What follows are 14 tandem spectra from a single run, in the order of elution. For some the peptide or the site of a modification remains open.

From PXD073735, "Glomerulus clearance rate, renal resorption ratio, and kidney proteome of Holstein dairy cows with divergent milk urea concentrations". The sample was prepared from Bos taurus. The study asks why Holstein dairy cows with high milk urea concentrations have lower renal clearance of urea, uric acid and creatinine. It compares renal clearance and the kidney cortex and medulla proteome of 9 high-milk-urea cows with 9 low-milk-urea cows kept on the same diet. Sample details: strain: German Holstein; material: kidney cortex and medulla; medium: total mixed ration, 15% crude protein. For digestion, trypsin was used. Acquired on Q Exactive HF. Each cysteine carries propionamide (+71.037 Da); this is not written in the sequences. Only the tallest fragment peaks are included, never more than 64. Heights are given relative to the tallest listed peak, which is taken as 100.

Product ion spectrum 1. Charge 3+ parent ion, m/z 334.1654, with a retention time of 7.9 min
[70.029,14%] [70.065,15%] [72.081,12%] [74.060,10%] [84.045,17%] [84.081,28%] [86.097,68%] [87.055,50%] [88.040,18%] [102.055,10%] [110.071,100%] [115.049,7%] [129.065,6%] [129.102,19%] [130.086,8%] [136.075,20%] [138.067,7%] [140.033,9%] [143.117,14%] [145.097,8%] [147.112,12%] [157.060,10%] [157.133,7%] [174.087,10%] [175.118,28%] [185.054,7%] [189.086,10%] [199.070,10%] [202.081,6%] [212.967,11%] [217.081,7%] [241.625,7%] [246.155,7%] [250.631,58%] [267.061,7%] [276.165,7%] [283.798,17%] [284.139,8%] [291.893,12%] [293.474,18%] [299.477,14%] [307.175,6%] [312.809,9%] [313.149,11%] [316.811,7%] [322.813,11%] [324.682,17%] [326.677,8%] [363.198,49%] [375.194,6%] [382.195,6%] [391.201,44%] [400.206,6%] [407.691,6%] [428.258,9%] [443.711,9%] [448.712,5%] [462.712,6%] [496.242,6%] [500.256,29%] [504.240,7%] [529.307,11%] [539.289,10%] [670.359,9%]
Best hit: NSEGLHSTR
Chance of being right: 99%
Calculated mass: 999.4734 Da; Bonds covered: 7 of 8; Stretches of unproven order: N1-S2
Identified fragments:
  74.060 imm. T
  84.045 imm. E-H2O
  86.097 imm. L/I
  87.055 a1
  102.055 imm. E
  110.071 imm. H
  174.087 a2
  175.118 y1
  185.054 b2-NH3
  189.086 internal ST
  199.070 internal SE-H2O
  202.081 b2
  217.081 internal SE
  241.625 y4-H2O++
  250.631 y4++
  276.165 y2
  307.175 y5++
  326.677 y6-H2O++
  363.198 y3
  391.201 y7-H2O++
  400.206 y7++
  500.256 y4
  670.359 y6

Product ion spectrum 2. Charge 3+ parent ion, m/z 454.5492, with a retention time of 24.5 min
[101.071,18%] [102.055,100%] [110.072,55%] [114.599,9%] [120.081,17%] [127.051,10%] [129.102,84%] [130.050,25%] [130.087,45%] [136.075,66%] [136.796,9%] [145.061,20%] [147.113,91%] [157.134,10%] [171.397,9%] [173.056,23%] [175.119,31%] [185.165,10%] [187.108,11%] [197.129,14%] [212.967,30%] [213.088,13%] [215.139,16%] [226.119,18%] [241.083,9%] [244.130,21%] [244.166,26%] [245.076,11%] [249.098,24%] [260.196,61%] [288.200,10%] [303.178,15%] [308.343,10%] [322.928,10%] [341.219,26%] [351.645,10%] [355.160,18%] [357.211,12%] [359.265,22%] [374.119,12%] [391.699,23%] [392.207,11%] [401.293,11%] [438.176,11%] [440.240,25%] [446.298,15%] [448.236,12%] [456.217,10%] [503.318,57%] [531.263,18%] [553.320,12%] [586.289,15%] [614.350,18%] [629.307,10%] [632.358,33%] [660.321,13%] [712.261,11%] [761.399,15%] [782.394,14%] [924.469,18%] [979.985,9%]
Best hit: DGQHYEEGSVIK
Chance of being right: 99%
Calculated mass: 1360.6259 Da; Bonds covered: 10 of 11; Stretches of unproven order: D1-G2
Identified fragments:
  101.071 imm. Q
  102.055 imm. E
  110.072 imm. H
  129.102 y1-H2O
  130.087 y1-NH3
  136.075 imm. Y
  145.061 a2
  147.113 y1
  173.056 b2
  187.108 internal SV
  215.139 y4-NH3++
  226.119 internal GSV-H2O
  244.130 internal GSV
  260.196 y2
  357.211 internal GSVI
  359.265 y3
  438.176 b4
  446.298 y4
  503.318 y5
  531.263 y9++
  586.289 y10-H2O++
  614.350 y6-H2O
  632.358 y6
  712.261 b6-H2O
  761.399 y7
  924.469 y8

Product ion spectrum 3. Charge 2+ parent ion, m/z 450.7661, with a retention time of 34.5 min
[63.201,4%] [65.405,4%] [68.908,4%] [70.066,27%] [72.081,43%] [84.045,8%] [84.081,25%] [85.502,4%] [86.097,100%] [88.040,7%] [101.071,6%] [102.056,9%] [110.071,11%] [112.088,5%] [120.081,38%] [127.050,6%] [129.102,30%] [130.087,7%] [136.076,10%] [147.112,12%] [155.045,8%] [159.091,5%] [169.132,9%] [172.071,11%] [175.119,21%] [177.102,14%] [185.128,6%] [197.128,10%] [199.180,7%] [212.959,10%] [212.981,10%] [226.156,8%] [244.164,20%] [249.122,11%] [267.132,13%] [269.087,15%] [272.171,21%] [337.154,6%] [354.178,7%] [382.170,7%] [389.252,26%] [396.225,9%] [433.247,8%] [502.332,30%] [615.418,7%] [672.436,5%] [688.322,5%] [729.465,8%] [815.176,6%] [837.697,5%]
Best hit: GNGGLILTR
Chance of being right: 99%
Calculated mass: 899.5189 Da; Bonds covered: 6 of 8; Stretches of unproven order: G1-N2, L7-T8
Identified fragments:
  86.097 imm. L/I
  112.088 imm. R-NH3
  155.045 b2-NH3
  172.071 b2
  175.119 y1
  269.087 b4-NH3
  382.170 b5-NH3
  389.252 y3
  502.332 y4
  615.418 y5
  672.436 y6
  729.465 y7

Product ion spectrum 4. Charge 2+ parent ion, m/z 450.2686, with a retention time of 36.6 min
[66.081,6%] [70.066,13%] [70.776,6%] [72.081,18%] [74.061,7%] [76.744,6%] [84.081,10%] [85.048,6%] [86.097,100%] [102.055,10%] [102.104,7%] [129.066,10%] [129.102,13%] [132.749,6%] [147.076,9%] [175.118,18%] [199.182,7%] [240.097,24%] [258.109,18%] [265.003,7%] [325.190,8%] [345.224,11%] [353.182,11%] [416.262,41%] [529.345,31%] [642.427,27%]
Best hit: EQILAVAR
Chance of being right: 99%
Calculated mass: 898.5236 Da; Bonds covered: 5 of 7; Stretches of unproven order: E1-Q2, V6-A7
Identified fragments:
  72.081 imm. V
  86.097 imm. L/I
  102.055 a1
  175.118 y1
  240.097 b2-H2O
  258.109 b2
  345.224 y3
  353.182 b3-H2O
  416.262 y4
  529.345 y5
  642.427 y6

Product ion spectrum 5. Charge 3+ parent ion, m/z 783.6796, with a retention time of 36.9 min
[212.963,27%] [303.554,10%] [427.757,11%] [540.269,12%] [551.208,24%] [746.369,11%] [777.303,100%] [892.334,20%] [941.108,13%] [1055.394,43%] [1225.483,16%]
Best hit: GKPEGAIQNNDGLYDPECDDK
Chance of being right: 90%
Calculated mass: 2348.0227 Da; Bonds covered: 6 of 20; Stretches of unproven order: G1-A6, I7-D11, G12-L13, P16-E17, C18-K21
Identified fragments:
  540.269 b6
  551.208 y4
  777.303 y6
  892.334 y7
  1055.394 y8
  1225.483 y10

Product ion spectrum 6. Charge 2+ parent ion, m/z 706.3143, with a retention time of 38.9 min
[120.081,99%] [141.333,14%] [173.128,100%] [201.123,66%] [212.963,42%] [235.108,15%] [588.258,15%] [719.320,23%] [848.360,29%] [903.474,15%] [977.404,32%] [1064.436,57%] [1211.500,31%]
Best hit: SLFSEEEANEEK
Chance of being right: 90%
Calculated mass: 1410.6151 Da; Bonds covered: 5 of 11; Stretches of unproven order: S1-L2, E7-K12
Identified fragments:
  120.081 imm. F
  173.128 a2
  201.123 b2
  235.108 internal FS
  719.320 y6
  848.360 y7
  977.404 y8
  1064.436 y9
  1211.500 y10

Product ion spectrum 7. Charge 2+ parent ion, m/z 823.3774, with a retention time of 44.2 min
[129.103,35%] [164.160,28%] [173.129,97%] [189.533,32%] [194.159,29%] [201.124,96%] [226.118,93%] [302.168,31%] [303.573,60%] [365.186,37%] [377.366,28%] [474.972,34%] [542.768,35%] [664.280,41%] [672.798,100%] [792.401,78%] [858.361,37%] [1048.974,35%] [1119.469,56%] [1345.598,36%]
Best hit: TVTPQNFSNYESMK
Chance of being right: 90%
Calculated mass: 1644.7454 Da; Bonds covered: 5 of 13; Stretches of unproven order: T1-V2, P4-Q5, N6-F7, S8-E11, S12-K14
Identified fragments:
  129.103 y1-H2O
  173.129 a2
  201.124 b2
  226.118 internal PQ
  302.168 b3
  365.186 y3
  664.280 y11-NH3++
  672.798 y11++
  858.361 y7
  1119.469 y9

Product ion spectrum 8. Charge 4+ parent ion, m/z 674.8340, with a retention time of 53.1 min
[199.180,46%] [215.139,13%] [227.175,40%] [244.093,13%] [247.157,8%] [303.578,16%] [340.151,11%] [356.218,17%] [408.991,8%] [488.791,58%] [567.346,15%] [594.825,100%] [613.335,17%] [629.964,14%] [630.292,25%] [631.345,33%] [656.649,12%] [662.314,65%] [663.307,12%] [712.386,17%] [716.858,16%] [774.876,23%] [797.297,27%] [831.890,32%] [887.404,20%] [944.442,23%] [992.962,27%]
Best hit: LLELDQPPQDDEDPDSPKRVSFR
Chance of being right: 90%
Calculated mass: 2695.3089 Da; Bonds covered: 8 of 22; Stretches of unproven order: L4-Q6, P8-Q9, E12-D13, P14-D15, S16-R23
Identified fragments:
  199.180 a2
  227.175 b2
  244.093 internal DQ
  356.218 b3
  488.791 y8++
  594.825 y10++
  629.964 y16+++
  630.292 y16+++ iso1
  662.314 y17+++
  712.386 b6
  716.858 y12++
  831.890 y14++
  887.404 y15-NH3++
  944.442 y16++
  992.962 y17++

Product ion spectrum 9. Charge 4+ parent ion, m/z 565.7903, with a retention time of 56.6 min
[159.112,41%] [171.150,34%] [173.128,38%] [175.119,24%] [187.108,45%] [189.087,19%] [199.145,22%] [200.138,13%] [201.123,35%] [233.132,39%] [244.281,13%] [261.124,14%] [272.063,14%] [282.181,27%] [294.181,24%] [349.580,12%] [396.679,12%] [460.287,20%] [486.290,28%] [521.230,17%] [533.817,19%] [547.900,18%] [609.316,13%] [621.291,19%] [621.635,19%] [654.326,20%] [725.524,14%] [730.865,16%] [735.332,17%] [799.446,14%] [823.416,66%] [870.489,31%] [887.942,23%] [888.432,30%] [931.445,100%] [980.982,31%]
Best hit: LSVVSEGESHLLREDSEVFK
Chance of being right: 90%
Calculated mass: 2259.1383 Da; Bonds covered: 8 of 19; Stretches of unproven order: L1-S2, G7-S9, H10-D15, S16-V18, F19-K20
Identified fragments:
  159.112 internal SV-CO
  171.150 internal VV-CO
  173.128 a2
  187.108 internal SV
  199.145 internal VV
  201.123 b2
  282.181 b3-H2O
  294.181 y2
  486.290 b5
  609.316 y5
  621.291 y16+++
  654.326 y17+++
  823.416 y14++
  887.942 y15++
  888.432 b9
  931.445 y16++
  980.982 y17++

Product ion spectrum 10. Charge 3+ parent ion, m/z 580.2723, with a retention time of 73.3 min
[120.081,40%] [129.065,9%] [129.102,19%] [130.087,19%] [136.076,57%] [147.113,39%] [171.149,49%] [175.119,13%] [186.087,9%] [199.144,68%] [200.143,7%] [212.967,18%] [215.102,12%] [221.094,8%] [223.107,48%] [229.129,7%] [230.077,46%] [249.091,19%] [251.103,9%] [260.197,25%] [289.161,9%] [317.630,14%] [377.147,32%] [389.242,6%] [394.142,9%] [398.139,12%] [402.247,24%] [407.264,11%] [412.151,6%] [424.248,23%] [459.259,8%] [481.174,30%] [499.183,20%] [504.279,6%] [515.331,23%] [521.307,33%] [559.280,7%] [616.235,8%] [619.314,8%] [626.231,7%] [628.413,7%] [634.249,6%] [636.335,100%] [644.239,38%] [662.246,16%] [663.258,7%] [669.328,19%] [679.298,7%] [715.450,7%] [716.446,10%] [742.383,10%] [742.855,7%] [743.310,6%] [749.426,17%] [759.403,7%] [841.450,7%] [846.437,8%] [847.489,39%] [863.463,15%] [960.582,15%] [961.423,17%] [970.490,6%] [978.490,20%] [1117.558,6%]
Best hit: SYM[Oxidation]TYVDNIDNFLK
Chance of being right: 99%
Calculated mass: 1737.7920 Da; Bonds covered: 12 of 13; Stretches of unproven order: S1-Y2
Identified fragments:
  120.081 imm. F
  129.102 y1-H2O
  130.087 y1-NH3
  136.076 imm. Y
  147.113 y1
  215.102 internal VD
  221.094 internal M[Oxidation]T-CO
  223.107 a2
  230.077 internal DN
  249.091 internal M[Oxidation]T
  251.103 b2
  260.197 y2
  377.147 internal DNF
  394.142 internal YM[Oxidation]T-H2O
  398.139 b3
  407.264 y3
  412.151 internal YM[Oxidation]T
  481.174 b4-H2O
  499.183 b4
  504.279 y4-NH3
  521.307 y4
  619.314 y5-NH3
  636.335 y5
  644.239 b5-H2O
  662.246 b5
  743.310 b6-H2O
  749.426 y6
  846.437 y7-NH3
  863.463 y7
  978.490 y8
Another precursor seems to contribute: GAGAFGYFEVTHDITR [z=3] - b2 129.065, y1 175.119, b3 186.087, y6 742.383, y7 841.450, y8 970.490, y9 1117.558

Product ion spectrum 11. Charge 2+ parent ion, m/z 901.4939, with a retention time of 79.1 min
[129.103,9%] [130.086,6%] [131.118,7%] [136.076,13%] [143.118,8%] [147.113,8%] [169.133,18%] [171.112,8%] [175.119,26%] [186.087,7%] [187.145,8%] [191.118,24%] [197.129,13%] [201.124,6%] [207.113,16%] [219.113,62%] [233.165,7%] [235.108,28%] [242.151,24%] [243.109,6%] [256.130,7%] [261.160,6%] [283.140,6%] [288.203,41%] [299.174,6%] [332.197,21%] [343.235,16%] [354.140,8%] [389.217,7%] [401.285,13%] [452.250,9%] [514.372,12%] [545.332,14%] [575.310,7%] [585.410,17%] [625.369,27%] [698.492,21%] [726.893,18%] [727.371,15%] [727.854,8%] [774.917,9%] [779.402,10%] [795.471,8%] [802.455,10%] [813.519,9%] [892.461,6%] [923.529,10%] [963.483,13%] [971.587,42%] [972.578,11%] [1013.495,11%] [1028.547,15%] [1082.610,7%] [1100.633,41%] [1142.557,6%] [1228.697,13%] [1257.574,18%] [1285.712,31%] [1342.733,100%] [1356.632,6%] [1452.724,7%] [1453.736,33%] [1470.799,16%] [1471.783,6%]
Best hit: AFLQGGQEASDIALLLR
Chance of being right: 99%
Calculated mass: 1800.9734 Da; Bonds covered: 14 of 16; Stretches of unproven order: A1-F2, A9-S10
Identified fragments:
  175.119 y1
  186.087 internal QG
  191.118 a2
  219.113 b2
  233.165 internal FL-CO
  242.151 internal LQ
  243.109 internal QGG
  261.160 internal FL
  288.203 y2
  299.174 internal LQG
  332.197 b3
  389.217 internal FLQ
  401.285 y3
  514.372 y4
  585.410 y5
  698.492 y6
  726.893 y14-H2O++
  813.519 y7
  971.587 y9
  1100.633 y10
  1228.697 y11
  1285.712 y12
  1342.733 y13
  1470.799 y14

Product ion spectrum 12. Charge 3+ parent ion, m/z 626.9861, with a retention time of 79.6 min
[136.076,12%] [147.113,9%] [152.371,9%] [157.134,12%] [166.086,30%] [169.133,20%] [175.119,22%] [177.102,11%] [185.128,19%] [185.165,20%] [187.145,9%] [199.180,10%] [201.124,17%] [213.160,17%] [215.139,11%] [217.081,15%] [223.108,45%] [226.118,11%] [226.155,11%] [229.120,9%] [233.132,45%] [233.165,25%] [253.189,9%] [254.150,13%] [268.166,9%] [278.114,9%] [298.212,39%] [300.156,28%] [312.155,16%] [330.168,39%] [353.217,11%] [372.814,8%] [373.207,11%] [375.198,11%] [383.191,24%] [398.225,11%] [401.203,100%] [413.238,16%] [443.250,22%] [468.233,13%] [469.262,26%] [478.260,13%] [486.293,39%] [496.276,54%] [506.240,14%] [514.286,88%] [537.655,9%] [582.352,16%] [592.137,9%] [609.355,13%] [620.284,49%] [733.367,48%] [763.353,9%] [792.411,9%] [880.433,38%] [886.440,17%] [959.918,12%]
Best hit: M[Oxidation]IPGVVDTGLFINMAER
Chance of being right: 90%
Calculated mass: 1877.9379 Da; Bonds covered: 7 of 16; Stretches of unproven order: M1-G9, A15-E16
Identified fragments:
  175.119 y1
  233.132 a2
  375.198 y3
  506.240 y4
  620.284 y5
  733.367 y6
  880.433 y7
  886.440 b9

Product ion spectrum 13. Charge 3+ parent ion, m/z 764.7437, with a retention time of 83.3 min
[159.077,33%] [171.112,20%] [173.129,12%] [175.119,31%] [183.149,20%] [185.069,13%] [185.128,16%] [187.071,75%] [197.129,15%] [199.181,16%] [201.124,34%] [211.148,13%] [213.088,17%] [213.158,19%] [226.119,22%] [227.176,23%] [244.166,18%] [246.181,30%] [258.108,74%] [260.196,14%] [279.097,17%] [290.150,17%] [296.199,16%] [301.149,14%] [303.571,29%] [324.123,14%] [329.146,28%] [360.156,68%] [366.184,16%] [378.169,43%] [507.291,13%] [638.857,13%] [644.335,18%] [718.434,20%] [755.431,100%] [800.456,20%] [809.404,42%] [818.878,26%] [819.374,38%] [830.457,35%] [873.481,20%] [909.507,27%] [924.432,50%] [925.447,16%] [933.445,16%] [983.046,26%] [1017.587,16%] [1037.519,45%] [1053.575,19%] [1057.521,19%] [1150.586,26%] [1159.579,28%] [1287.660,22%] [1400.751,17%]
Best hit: GEAAFAFVVLKDDVGDVDVVVK
Chance of being right: 90%
Calculated mass: 2291.2049 Da; Bonds covered: 10 of 21; Stretches of unproven order: G1-E2, F5-A6, F7-V9, D12-V14, G15-V19, V21-K22
Identified fragments:
  159.077 a2
  173.129 y3++
  187.071 b2
  246.181 y2
  258.108 b3
  290.150 internal AAF
  301.149 a4
  329.146 b4
  644.335 y12++
  755.431 y7-H2O
  809.404 b16-NH3++
  830.457 y8
  873.481 y16++
  1053.575 y20++
  1159.579 y11
  1287.660 y12
  1400.751 y13

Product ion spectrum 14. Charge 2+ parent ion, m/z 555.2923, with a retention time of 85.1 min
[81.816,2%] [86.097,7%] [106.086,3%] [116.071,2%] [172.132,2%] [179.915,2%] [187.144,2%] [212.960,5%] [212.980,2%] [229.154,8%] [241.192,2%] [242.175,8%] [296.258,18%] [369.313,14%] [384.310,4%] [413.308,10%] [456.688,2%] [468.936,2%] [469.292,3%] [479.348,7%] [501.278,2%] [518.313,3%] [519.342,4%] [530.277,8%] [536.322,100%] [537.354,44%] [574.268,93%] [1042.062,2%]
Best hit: unidentified